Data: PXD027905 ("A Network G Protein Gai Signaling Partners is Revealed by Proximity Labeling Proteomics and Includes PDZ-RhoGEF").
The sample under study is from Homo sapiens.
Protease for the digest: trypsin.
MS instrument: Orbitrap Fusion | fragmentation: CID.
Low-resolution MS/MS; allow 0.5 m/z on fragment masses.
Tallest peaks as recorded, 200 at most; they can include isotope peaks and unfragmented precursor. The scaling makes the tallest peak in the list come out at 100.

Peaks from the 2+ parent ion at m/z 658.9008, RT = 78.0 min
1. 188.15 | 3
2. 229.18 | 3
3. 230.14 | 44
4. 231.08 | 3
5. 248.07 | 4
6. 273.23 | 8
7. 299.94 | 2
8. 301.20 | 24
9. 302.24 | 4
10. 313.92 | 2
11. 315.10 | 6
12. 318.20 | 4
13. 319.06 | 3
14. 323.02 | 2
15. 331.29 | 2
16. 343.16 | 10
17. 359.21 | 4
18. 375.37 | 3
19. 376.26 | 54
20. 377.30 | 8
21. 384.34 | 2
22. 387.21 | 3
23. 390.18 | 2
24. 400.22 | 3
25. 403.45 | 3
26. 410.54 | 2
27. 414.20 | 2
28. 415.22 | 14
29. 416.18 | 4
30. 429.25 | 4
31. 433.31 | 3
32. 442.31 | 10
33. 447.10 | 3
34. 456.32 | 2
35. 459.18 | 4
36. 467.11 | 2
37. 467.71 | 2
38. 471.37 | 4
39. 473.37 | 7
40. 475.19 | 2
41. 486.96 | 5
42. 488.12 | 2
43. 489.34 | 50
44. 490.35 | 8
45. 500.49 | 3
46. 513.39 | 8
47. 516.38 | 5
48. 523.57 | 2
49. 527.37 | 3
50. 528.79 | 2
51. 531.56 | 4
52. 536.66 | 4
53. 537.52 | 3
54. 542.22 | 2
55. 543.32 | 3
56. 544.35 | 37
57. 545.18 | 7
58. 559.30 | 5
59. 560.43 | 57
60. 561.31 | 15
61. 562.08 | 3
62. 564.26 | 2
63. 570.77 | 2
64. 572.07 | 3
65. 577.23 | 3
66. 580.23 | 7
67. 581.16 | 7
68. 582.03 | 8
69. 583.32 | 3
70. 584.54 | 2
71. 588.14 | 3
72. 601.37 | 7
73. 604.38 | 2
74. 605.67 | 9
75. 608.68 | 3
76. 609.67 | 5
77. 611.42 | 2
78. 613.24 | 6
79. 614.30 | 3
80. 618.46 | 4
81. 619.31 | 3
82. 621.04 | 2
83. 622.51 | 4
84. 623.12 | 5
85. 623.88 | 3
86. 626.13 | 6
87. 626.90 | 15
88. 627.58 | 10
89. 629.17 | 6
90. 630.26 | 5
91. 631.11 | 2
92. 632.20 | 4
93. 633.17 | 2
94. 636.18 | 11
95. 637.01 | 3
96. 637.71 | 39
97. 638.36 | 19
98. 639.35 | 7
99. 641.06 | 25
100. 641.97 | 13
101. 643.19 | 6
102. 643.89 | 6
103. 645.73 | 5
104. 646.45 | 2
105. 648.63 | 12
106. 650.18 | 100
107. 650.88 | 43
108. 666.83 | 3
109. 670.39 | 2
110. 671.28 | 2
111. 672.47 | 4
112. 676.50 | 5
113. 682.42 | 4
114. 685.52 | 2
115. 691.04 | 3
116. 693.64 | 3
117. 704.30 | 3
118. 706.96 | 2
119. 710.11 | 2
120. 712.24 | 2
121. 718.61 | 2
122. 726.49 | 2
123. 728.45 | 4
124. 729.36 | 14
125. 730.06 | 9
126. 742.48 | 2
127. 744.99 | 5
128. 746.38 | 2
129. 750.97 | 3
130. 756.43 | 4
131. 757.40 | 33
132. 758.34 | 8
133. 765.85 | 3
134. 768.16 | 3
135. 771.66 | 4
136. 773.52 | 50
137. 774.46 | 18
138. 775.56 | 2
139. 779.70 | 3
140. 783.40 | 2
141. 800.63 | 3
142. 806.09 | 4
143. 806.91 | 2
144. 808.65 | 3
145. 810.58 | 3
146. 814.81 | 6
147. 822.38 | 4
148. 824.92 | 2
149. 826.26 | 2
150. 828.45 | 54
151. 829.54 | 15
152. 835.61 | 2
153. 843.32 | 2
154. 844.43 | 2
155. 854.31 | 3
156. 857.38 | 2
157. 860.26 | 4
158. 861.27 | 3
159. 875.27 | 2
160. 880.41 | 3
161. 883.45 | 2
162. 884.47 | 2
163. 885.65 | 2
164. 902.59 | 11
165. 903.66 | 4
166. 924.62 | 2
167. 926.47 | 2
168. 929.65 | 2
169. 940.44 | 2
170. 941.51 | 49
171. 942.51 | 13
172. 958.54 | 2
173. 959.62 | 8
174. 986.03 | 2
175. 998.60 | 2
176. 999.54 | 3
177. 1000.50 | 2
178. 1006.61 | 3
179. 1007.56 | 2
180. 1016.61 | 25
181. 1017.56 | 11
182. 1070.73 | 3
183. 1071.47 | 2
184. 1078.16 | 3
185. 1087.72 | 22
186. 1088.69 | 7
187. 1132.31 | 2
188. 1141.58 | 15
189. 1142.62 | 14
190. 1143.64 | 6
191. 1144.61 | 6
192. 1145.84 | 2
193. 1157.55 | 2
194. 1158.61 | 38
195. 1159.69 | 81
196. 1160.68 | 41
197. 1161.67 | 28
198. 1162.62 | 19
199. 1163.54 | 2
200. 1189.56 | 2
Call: [+229.1629]-ANENVALK[+229.1629] [95%]
Mods: a TMT 6/10/11-plex tag on the N-terminus and a TMT 6/10/11-plex tag on K8; Precursor error: +0.4 ppm; Matched intensity: 43%; Bond coverage: 6 of 7; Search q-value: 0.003; Protein's organism: Homo sapiens
Peaks accounted for: 273.23 -> a1 | 301.20 -> b1 | 376.26 -> y1 | 377.30 -> y1+i | 415.22 -> b2 | 416.18 -> b2+i | 489.34 -> y2 | 490.35 -> y2+i | 527.37 -> b3-NH3 | 544.35 -> b3 | 545.18 -> b3+i | 560.43 -> y3 | 561.31 -> y3+i | 650.18 -> prec-H2O²⁺ | 650.88 -> prec-NH3²⁺ | 729.36 -> a5 | 757.40 -> b5 | 758.34 -> b5+i | 773.52 -> y5 | 774.46 -> y5+i | 828.45 -> b6 | 829.54 -> b6+i | 902.59 -> y6 | 903.66 -> y6+i | 941.51 -> b7 | 942.51 -> b7+i | 1016.61 -> y7 | 1017.56 -> y7+i